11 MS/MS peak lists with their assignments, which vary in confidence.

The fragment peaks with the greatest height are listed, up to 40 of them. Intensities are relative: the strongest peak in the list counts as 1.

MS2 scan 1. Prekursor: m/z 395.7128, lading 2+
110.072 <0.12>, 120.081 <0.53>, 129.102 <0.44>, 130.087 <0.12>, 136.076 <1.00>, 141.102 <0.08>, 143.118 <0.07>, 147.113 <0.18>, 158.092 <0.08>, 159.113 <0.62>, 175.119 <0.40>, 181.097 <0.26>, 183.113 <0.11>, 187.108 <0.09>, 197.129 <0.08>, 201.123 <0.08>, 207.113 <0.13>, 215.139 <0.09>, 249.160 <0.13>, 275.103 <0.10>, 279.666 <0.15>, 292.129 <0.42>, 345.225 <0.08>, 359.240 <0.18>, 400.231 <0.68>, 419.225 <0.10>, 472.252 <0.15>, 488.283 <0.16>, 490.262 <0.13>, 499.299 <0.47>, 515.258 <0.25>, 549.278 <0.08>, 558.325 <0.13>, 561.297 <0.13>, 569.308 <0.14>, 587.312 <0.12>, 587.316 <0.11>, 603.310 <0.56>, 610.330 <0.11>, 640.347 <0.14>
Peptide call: YQVPAGR (prob. 90%)
PTMs: none
Elemental formula: C35H55N11O10
Calculated monoisotopic mass: 789.4133 Da
Intensity explained: 36%
Bond coverage: 3 of 6
Residues whose order the peaks leave open: Y1-Q2, P4-G6
Explained peaks: 175.119 y1+, 400.231 y4+, 499.299 y5+, 292.129 b2+, 158.092 y1-NH3+, 610.330 y6-NH3+, 275.103 b2-NH3+, 136.076 imm Y

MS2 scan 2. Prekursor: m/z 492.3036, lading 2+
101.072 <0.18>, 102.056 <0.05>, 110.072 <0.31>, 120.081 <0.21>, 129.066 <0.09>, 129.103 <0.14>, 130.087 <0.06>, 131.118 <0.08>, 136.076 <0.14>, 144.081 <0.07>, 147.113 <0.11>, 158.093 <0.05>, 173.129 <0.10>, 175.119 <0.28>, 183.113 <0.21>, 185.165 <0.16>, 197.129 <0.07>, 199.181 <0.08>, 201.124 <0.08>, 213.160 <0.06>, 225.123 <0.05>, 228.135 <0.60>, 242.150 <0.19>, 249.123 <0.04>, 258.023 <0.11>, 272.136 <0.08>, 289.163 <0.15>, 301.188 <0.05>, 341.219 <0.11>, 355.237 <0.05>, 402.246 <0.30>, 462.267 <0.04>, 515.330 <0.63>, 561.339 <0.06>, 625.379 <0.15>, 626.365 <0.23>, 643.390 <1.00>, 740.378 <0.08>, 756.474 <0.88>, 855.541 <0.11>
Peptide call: GAVLQLLNR (prob. 99%)
PTMs: none
Elemental formula: C43H78N14O12
Calculated monoisotopic mass: 982.5924 Da
Intensity explained: 69%
Bond coverage: 7 of 8
Residues whose order the peaks leave open: G1-A2
Explained peaks: 175.119 y1+, 289.163 y2+, 402.246 y3+, 515.330 y4+, 643.390 y5+, 756.474 y6+, 855.541 y7+, 129.066 b2+, 228.135 b3+, 341.219 b4+, 158.093 y1-NH3+, 272.136 y2-NH3+, 626.365 y5-NH3+, 101.072 a2+, 185.165 VL-CO internal, 213.160 VL internal, 242.150 LQ internal, 355.237 LQL internal

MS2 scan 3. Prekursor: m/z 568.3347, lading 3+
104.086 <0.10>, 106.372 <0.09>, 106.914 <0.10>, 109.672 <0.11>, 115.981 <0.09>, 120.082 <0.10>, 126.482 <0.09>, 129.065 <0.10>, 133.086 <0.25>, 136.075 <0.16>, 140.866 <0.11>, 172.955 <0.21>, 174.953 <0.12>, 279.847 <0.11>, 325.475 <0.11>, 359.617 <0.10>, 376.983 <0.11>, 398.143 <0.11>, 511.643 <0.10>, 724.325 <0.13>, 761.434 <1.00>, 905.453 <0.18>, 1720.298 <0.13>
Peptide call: GAEIVLFVIPTQFLR (prob. 60%); else anything else (prob. 40%)
Explained peaks: 761.434 y6+, 129.065 b2+, 120.082 imm F

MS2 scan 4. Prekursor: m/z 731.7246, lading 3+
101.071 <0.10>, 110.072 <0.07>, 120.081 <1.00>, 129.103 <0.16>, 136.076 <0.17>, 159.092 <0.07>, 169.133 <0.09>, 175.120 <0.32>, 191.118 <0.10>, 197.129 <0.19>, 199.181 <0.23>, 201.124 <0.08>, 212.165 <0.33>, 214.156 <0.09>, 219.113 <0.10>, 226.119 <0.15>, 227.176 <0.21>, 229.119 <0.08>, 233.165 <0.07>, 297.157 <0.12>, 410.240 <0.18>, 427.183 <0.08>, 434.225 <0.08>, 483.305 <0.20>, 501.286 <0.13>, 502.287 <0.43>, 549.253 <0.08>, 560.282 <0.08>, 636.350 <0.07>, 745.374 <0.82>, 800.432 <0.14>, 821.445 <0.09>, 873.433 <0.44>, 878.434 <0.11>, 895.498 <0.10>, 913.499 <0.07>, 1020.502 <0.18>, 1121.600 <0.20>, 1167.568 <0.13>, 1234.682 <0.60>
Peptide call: FATALPQAIIFFGAPVDDTAK (prob. 90%)
PTMs: none
Elemental formula: C104H157N23O29
Calculated monoisotopic mass: 2192.1518 Da
Intensity explained: 60%
Bond coverage: 8 of 20
Residues whose order the peaks leave open: F1-A2, T3-A8, G13-A14, P15-V16, D18-K21
Explained peaks: 434.225 y4+, 549.253 y5+, 745.374 y7+, 873.433 y9+, 1020.502 y10+, 1167.568 y11+, 219.113 b2+, 800.432 b8+, 129.103 y1-H2O+, 201.124 y2-NH3+, 895.498 b9-H2O+, 191.118 a2+, 169.133 PV-CO internal, 197.129 PV internal, 199.181 II-CO internal, 226.119 PQ internal, 227.176 II internal, 297.157 PQA internal, 410.240 ALPQ internal, 427.183 PVDD internal, 101.071 imm Q, 120.081 imm F

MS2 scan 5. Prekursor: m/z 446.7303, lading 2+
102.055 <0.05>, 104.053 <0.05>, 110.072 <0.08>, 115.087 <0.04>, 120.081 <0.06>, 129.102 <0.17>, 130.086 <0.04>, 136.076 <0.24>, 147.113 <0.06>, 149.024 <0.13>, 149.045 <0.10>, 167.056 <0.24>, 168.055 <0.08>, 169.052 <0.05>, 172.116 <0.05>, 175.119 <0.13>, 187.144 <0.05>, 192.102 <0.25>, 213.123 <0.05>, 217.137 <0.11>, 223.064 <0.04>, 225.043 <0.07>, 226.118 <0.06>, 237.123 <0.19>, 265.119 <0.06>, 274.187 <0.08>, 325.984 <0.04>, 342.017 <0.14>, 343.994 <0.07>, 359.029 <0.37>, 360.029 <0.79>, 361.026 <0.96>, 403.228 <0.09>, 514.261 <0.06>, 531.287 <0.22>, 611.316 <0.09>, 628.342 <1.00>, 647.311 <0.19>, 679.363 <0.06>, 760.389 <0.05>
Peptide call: YTPQEVR (prob. 99%)
PTMs: none
Elemental formula: C39H61N11O13
Calculated monoisotopic mass: 891.4450 Da
Intensity explained: 33%
Bond coverage: 5 of 6
Residues whose order the peaks leave open: Y1-T2
Explained peaks: 175.119 y1+, 274.187 y2+, 403.228 y3+, 531.287 y4+, 628.342 y5+, 265.119 b2+, 514.261 y4-NH3+, 611.316 y5-NH3+, 237.123 a2+, 102.055 imm E, 136.076 imm Y

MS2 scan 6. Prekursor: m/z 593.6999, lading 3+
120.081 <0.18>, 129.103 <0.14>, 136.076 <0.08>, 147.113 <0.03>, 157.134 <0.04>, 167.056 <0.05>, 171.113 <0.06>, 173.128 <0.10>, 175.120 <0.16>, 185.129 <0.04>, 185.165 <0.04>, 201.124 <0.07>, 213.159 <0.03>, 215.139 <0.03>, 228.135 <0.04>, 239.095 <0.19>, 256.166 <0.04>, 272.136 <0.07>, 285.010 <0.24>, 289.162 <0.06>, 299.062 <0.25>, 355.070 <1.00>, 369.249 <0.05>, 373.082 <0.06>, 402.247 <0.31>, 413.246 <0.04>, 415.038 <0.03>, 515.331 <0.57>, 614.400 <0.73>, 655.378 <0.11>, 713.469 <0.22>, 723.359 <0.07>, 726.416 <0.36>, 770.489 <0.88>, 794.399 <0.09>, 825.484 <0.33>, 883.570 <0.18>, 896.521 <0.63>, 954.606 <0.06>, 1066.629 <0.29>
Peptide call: KLNLADAVALGVVLINR (prob. 99%)
PTMs: none
Elemental formula: C80H143N23O22
Calculated monoisotopic mass: 1778.0778 Da
Intensity explained: 67%
Bond coverage: 11 of 16
Residues whose order the peaks leave open: K1-D6
Explained peaks: 175.120 y1+, 289.162 y2+, 402.247 y3+, 515.331 y4+, 614.400 y5+, 713.469 y6+, 770.489 y7+, 883.570 y8+, 954.606 y9+, 655.378 b6+, 726.416 b7+, 825.484 b8+, 413.246 b8++, 896.521 b9+, 1066.629 b11+, 272.136 y2-NH3+, 157.134 LA-CO internal, 171.113 AV internal, 185.129 LA internal, 185.165 VL-CO internal, 213.159 VL internal, 228.135 LN internal, 256.166 GVV internal, 369.249 LGVV internal

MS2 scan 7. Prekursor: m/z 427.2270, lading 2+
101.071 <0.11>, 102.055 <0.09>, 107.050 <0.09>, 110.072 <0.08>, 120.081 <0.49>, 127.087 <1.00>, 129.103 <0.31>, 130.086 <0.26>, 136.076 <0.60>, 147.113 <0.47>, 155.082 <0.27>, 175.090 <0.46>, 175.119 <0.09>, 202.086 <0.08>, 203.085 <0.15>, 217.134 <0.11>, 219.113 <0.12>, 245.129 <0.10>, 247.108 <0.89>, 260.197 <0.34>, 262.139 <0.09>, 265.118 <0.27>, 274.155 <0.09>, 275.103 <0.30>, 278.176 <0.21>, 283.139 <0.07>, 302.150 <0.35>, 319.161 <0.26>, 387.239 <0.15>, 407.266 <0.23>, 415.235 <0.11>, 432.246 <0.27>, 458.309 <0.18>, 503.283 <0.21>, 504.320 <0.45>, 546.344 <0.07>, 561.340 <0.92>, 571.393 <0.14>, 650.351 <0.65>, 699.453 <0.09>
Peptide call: EYGPFLK (prob. 99%)
PTMs: none
Elemental formula: C42H60N8O11
Calculated monoisotopic mass: 852.4382 Da
Intensity explained: 46%
Bond coverage: 5 of 6
Residues whose order the peaks leave open: E1-Y2
Explained peaks: 147.113 y1+, 260.197 y2+, 407.266 y3+, 504.320 y4+, 561.340 y5+, 129.103 y1-H2O+, 130.086 y1-NH3+, 275.103 b2-H2O+, 102.055 a1+, 265.118 a2+, 302.150 GPF internal, 415.235 GPFL internal, 120.081 imm F, 136.076 imm Y

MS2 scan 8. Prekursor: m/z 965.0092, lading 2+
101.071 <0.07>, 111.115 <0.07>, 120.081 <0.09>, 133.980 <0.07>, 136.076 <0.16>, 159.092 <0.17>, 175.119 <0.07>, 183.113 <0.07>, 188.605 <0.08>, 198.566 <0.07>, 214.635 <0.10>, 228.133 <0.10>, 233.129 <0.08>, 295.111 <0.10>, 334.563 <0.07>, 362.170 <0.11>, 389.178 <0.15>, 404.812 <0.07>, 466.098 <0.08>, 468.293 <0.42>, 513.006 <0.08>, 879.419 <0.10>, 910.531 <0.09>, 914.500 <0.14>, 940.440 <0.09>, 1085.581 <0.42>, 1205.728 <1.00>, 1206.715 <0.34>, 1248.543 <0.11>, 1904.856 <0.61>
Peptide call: DVFM[+15.9949]SQPVVLDITPPVR (prob. 90%)
PTMs: oxidation on M4
Elemental formula: C87H141N21O26S
Calculated monoisotopic mass: 1928.0077 Da
Intensity explained: 36%
Bond coverage: 5 of 16
Residues whose order the peaks leave open: D1-F3, M4-Q6, P7-V9, L10-T13, P14-V16
Explained peaks: 175.119 y1+, 468.293 y4+, 910.531 y8+, 1205.728 y11+, 362.170 b3+, 101.071 imm Q, 120.081 imm F

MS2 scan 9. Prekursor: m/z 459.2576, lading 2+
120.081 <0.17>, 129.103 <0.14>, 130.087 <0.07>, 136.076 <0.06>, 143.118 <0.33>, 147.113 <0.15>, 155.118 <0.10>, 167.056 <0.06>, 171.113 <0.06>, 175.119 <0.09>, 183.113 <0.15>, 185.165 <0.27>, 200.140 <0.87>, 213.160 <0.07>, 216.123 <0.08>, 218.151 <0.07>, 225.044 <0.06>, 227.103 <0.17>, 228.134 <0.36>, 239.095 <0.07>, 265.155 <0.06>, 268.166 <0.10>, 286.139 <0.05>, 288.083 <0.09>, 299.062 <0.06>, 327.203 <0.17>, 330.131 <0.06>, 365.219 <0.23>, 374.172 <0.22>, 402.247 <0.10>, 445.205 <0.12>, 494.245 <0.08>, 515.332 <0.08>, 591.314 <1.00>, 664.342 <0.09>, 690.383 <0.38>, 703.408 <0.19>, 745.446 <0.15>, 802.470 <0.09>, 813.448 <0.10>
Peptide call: NLVPEFAK (prob. 98%)
PTMs: none
Elemental formula: C43H68N10O12
Calculated monoisotopic mass: 916.5018 Da
Intensity explained: 64%
Bond coverage: 5 of 7
Residues whose order the peaks leave open: N1-L2, P4-E5
Explained peaks: 147.113 y1+, 218.151 y2+, 365.219 y3+, 591.314 y5+, 690.383 y6+, 228.134 b2+, 327.203 b3+, 129.103 y1-H2O+, 130.087 y1-NH3+, 200.140 a2+, 185.165 LV-CO internal, 213.160 LV internal, 227.103 PE internal, 374.172 PEF internal, 120.081 imm F

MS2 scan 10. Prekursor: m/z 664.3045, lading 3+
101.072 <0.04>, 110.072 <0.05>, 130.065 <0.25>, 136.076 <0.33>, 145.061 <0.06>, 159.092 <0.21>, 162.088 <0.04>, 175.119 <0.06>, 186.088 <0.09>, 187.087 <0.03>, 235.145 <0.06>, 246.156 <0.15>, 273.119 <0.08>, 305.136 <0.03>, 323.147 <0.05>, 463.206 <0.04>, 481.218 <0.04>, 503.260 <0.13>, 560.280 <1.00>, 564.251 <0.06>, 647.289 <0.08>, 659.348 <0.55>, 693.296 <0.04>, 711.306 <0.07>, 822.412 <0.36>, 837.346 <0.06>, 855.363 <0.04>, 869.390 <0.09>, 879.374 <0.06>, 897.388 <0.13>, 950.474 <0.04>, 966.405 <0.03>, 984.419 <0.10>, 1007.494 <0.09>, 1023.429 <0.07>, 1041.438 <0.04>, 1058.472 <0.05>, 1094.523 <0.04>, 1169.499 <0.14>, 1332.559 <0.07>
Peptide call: QSNNYATGFWKNFEER (prob. 60%); else anything else (prob. 40%)
Explained peaks: 175.119 y1+, 822.412 y6+, 1169.499 b10+, 966.405 b9-NH3+, 101.072 a1+, 136.076 imm Y, 159.092 imm W

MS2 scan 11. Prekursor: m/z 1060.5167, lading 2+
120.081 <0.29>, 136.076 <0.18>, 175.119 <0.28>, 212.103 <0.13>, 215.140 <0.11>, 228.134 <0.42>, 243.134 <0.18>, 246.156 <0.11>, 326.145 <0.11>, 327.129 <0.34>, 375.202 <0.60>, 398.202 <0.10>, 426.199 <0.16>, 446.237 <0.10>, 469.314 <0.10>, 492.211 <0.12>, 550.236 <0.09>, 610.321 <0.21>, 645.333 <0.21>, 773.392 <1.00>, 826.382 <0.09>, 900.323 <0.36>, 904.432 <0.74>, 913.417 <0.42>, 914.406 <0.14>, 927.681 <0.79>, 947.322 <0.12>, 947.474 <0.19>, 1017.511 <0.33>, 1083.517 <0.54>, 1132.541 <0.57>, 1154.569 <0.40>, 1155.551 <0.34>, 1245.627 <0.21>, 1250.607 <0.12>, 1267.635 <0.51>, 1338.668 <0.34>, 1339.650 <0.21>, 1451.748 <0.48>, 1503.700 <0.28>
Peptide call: LNFLEEELDIMGAAQAEAR (prob. 98%)
PTMs: none
Elemental formula: C91H146N24O32S
Calculated monoisotopic mass: 2119.0256 Da
Intensity explained: 45%
Bond coverage: 12 of 18
Residues whose order the peaks leave open: L1-N2, L4-E5, G12-A13, A14-Q15, A16-E17
Explained peaks: 175.119 y1+, 246.156 y2+, 446.237 y4+, 645.333 y6+, 773.392 y8+, 904.432 y9+, 1017.511 y10+, 1132.541 y11+, 1245.627 y12+, 1503.700 y14+, 228.134 b2+, 375.202 b3+, 215.140 LE-CO internal, 243.134 LE internal, 120.081 imm F

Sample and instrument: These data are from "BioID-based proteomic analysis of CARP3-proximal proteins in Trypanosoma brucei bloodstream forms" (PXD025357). The sample originates from Trypanosoma brucei. The proteins were cleaved with trypsin. MS/MS acquired on Q Exactive. Fragment m/z values are singly charged equivalents where a charge could be assigned, and as recorded otherwise.